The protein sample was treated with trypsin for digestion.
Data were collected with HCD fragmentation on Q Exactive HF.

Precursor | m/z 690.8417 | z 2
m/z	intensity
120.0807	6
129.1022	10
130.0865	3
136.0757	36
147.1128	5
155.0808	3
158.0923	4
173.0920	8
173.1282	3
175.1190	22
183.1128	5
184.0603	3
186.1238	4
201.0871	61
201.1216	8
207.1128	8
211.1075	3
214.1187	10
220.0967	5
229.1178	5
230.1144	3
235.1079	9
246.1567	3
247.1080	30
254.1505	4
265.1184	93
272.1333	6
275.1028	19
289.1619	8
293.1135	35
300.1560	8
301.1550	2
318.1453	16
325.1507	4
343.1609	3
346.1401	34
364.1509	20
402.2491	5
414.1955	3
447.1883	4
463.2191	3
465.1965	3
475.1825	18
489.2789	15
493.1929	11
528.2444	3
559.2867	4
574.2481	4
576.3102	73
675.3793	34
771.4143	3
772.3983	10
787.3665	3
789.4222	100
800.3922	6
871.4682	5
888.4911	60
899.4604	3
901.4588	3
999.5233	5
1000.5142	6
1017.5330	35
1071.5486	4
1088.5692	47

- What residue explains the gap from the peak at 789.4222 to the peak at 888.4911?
  Delta = 99.0689; match: valine (V) (residue mass 99.0684).

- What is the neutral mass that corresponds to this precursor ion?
  1379.669 Da, i.e. (m/z − 1.00728) × 2.

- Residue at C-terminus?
  Arginine (R).

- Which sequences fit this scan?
    EYAEVNVSSLNR, probability 0.99

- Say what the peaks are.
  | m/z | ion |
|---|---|
| 175.1190 | y1 |
| 289.1619 | y2 |
| 402.2491 | y3 |
| 489.2789 | y4 |
| 576.3102 | y5 |
| 675.3793 | y6 |
| 789.4222 | y7 |
| 888.4911 | y8 |
| 1017.5330 | y9 |
| 1088.5692 | y10 |
| 293.1135 | b2 |
| 364.1509 | b3 |
| 493.1929 | b4 |
| 158.0923 | y1-NH3 |
| 272.1333 | y2-NH3 |
| 559.2867 | y5-NH3 |
| 771.4143 | y7-H2O |
| 772.3983 | y7-NH3 |
| 871.4682 | y8-NH3 |
| 999.5233 | y9-H2O |
| 1000.5142 | y9-NH3 |
| 1071.5486 | y10-NH3 |
| 275.1028 | b2-H2O |
| 346.1401 | b3-H2O |
| 475.1825 | b4-H2O |
| 574.2481 | b5-H2O |
| 787.3665 | b7-H2O |
| 265.1184 | a2 |
| 465.1965 | a4 |
| 173.0920 | internal AE-CO |
| 173.1282 | internal SL-CO |
| 183.1128 | internal SL-H2O |
| 186.1238 | internal VN-CO |
| 201.0871 | internal AE |
| 201.1216 | internal SL |
| 207.1128 | internal YA-CO |
| 211.1075 | internal EV-H2O |
| 214.1187 | internal VN |
| 229.1178 | internal EV |
| 235.1079 | internal YA |
| 300.1560 | internal AEV |
| 325.1507 | internal EVN-H2O |
| 343.1609 | internal EVN |
| 414.1955 | internal AEVN |
| 463.2191 | internal YAEV |
| 136.0757 | imm. Y |

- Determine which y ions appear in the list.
  y1, y2, y3, y4, y5, y6, y7, y8, y9 and y10.

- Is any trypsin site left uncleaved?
  No missed cleavages.

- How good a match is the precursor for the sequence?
  With a calculated m/z of 690.8413, the error comes to +0.5 ppm.